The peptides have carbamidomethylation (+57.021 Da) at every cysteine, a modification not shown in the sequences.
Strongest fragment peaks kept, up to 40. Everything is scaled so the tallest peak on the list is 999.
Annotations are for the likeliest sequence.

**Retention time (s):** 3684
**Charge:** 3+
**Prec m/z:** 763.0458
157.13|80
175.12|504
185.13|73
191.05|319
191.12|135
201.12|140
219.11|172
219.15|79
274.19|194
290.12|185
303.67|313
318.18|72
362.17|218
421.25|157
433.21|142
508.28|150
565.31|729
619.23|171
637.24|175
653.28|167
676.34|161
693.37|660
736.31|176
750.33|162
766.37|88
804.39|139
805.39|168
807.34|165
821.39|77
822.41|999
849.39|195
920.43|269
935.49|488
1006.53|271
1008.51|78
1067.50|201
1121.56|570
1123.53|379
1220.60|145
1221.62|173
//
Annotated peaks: 175.12 = y1; 274.19 = y2; 421.25 = y3; 565.31 = y5; 693.37 = y6; 822.41 = y7; 935.49 = y8; 1006.53 = y9; 1121.56 = y10; 201.12 = b2; 750.33 = b7; 849.39 = b8; 920.43 = b9; 1067.50 = b10; 676.34 = y6-NH3; 804.39 = y7-H2O; 805.39 = y7-NH3; 157.13 = int(AL-CO); 185.13 = int(AL); 191.12 = int(AF-CO); 219.11 = int(AF); 318.18 = int(VAF); 362.17 = int(FVD); 433.21 = int(AFVD)
Candidate peptides:
#1 ISAEDYAVAFVDALEQGSFVR - 99%
Mods: none
Molecular formula: C103H155N25O34
Matched intensity: 71%

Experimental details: The sample analysed here came from Burkholderia sp. H5.7(2011). Protease for the digest: trypsin. What were the spectra measured on? Q Exactive.